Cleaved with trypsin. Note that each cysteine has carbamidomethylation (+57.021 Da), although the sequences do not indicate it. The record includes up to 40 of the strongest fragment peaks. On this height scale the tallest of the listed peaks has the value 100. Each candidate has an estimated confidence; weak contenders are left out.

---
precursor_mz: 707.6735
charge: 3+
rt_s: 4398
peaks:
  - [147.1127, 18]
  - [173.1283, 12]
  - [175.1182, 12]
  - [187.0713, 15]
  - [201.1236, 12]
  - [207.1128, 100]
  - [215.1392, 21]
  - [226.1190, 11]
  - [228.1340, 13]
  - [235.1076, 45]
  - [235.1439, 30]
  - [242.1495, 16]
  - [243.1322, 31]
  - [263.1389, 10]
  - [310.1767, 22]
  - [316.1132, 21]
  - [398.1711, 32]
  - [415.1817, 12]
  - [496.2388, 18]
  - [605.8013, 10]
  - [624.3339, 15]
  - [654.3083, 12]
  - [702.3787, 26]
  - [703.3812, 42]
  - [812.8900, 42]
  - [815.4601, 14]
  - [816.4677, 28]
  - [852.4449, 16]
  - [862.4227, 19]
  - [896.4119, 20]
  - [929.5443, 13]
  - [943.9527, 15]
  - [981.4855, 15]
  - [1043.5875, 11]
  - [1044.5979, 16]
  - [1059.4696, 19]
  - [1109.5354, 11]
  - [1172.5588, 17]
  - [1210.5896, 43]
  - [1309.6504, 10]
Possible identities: {"SFYVGEEVTQEDIKGEYK": "almost certain, 99%"}
Molecular formula: C95H141N21O34
Calculated monoisotopic mass: 2119.9950 Da
Mass error: +1.7 ppm
Bonds covered: 12 of 17
Peak identities:
ion	m/z
y1	147.11
y2	310.18
y4	496.24
y5	624.33
y7	852.44
y8	981.49
y9	1109.54
y10	1210.59
y10²⁺	605.80
y11	1309.65
y14²⁺	812.89
y15²⁺	862.42
y16²⁺	943.95
b2	235.11
b3	398.17
a2	207.11
int(VT-CO)	173.13
int(GE)	187.07
int(VT)	201.12
int(YV-CO)	235.14
int(YV)	263.14
int(GEE)	316.11
int(VGEE)	415.18